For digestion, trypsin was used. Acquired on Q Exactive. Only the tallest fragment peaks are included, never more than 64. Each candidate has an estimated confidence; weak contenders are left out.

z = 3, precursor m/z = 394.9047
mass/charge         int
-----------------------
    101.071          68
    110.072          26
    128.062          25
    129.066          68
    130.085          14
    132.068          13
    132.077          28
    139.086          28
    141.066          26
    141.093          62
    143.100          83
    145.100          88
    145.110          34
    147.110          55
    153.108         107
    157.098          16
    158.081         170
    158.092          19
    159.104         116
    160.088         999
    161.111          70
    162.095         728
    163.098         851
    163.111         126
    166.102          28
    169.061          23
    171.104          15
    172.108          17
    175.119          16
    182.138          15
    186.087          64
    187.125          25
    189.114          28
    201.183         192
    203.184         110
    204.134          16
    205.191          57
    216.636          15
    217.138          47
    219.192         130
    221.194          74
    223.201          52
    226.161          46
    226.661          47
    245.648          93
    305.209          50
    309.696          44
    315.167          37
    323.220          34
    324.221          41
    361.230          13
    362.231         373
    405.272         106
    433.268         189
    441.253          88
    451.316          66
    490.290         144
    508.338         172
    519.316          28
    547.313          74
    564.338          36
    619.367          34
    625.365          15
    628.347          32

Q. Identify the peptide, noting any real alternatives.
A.
- [iTRAQ8plex]-GAGGQGK[iTRAQ8plex] (confidence 0.99)

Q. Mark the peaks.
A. Q immonium at 101.071, y1 2+ at 226.161, whole tag at 305.209, b1 at 362.231, a2 at 405.272, b2 at 433.268, y1 at 451.316, b3 at 490.290, y2 at 508.338, a4 at 519.316, b4 at 547.313, y3-NH3 at 619.367

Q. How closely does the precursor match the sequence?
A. The mass error is -4.7 ppm, as the calculated m/z is 394.9065.

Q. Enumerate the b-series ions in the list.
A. b1, b2, b3 and b4.